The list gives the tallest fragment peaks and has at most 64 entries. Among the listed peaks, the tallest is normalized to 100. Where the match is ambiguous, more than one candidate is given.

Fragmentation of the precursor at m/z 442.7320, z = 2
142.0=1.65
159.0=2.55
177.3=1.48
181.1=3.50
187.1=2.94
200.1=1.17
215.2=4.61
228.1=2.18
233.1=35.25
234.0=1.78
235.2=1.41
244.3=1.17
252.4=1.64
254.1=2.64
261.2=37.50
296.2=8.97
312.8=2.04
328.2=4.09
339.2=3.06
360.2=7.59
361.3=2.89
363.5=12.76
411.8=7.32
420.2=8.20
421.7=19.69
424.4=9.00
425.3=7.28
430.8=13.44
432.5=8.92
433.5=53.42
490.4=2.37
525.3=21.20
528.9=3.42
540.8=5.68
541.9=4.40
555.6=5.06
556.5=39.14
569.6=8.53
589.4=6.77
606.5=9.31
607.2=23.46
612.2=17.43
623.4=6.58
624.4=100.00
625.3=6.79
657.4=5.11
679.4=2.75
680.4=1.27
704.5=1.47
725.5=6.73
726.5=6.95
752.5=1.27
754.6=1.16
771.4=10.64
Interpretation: IFVNDDR[Label:13C(6)]
ID confidence: 0.98
Modified residues: a heavy SILAC label on R7
Chemical formula: C32[13C]6H59N11O13
Intensity explained: 52%
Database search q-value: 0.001
Protein: Interleukin enhancer-binding factor 3 (ILF3, Q12906)
Annotated peaks: 624.4 (y5) | 433.5 (parent-H2O(2+)) | 261.2 (b2) | 233.1 (a2) | 525.3 (y4) | 771.4 (y6) | 296.2 (y2) | 360.2 (b3) | 625.3 (y5 iso1) | 589.4 (b5) | 181.1 (y1) | 312.8 (y5(2+))

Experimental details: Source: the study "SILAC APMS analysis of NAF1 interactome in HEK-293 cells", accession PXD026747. Taxonomy: Homo sapiens. Affinity purification of GFP-tagged H/ACA RNP proteins (NAF1, NHP2, GAR1) from inducible HEK293 cells with SILAC labelling against control cells without the tagged protein. The aim is to map the interactome and the assembly intermediates of box H/ACA RNPs. Conditions of this sample: strain: Flp-In T-REx 293; material: cells; time: 3 h induction. The protease used was trypsin. Data were collected on LTQ Orbitrap Elite. The fragment scans are low resolution (about ±0.5 m/z).